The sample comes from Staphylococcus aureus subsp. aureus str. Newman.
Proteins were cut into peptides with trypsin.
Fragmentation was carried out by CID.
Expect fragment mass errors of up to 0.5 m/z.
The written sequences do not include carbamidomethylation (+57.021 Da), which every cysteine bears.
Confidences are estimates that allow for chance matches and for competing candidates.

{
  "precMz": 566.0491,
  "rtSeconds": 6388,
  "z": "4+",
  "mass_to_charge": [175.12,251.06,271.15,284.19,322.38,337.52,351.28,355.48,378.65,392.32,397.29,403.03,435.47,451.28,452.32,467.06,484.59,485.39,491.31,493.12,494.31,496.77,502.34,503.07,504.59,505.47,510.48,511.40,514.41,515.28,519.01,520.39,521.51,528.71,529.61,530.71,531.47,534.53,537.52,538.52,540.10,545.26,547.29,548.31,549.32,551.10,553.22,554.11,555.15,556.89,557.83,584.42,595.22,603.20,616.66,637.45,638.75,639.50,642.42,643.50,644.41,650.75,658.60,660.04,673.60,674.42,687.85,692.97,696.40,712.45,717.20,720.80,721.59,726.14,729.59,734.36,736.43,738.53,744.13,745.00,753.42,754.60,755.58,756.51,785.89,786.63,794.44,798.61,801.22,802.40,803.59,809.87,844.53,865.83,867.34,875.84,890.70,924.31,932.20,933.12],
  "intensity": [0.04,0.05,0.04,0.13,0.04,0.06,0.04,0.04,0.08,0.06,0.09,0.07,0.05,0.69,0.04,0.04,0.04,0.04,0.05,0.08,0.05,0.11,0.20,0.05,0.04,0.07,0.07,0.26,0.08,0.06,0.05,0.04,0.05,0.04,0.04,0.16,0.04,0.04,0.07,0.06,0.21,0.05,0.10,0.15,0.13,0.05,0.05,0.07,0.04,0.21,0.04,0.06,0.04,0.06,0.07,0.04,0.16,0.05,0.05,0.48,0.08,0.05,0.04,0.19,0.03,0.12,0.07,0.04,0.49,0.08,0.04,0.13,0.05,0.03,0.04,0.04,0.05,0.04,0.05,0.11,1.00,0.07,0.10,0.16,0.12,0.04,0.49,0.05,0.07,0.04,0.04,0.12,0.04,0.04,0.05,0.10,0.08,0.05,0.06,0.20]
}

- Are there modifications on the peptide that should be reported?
  Yes, this peptide has a heavy SILAC label on R1, a heavy SILAC label on K10 and a heavy SILAC label on R18.

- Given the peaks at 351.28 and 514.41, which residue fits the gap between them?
  A residue mass of 163.06, that of tyrosine (Y), matches the observed gap of 163.13.

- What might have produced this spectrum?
  * R(+10)LAYEINDFK(+8)DGFYNIVR(+10) | confident

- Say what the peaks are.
  284.19,y2
397.29,y3
511.40,y4
674.42,y5
638.75,y10^2
696.40,y11^2
753.42,y12^2
809.87,y13^2
351.28,b3
514.41,b4
643.50,b5
756.51,b6
720.80,b12^2
794.44,b13^2
875.84,b14^2
933.12,b15^2
644.41,b5 isotope